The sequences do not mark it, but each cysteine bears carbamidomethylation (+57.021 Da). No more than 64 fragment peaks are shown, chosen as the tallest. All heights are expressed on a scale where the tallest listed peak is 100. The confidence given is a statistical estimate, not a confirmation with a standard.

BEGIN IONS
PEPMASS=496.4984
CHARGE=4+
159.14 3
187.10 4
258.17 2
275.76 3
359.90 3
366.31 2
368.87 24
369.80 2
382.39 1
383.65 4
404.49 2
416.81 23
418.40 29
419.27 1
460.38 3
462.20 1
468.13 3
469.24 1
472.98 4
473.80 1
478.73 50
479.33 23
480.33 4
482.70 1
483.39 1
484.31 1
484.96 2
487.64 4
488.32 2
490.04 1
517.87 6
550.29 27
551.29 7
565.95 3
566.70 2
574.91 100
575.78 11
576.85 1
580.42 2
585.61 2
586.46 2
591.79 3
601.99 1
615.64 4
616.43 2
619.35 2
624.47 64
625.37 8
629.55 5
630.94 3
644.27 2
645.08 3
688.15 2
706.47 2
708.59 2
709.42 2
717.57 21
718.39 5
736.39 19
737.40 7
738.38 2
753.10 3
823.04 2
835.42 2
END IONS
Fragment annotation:
- 460.38: y8^2
- 517.87: y9^2
- 574.91: y10^2
- 624.47: y11^2
- 717.57: y12^2
- 478.73: y12^3
- 753.10: y13^2
- 366.31: b3
- 479.33: b4
- 550.29: b5
- 736.39: b6
- 368.87: b6^2
- 418.40: b7^2
- 187.10: y2-NH3
- 416.81: y11^3 or y7^2
- 159.14: immonium W
- 480.33: b4 iso1
- 551.29: b5 iso1
- 737.40: b6 iso1
Possible sequences:
1. HDILAWVNDSIHTNYGK [99%]
Formula: C89H131N25O27
Precursor error: -0.1 ppm
Matched intensity: 78%
Bonds covered: 7 of 16
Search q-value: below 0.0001
Residues whose order the peaks leave open: H1-I3, S10-K17

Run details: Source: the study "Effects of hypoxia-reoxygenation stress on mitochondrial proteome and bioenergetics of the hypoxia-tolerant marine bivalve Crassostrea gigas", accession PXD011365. The sample analysed here came from Magallana gigas. Sample details: material: gill mitochondria; extract: phosphoprotein-enriched mitochondrial proteins. Proteolysis was carried out with trypsin. Fragment tolerance: 0.5 m/z.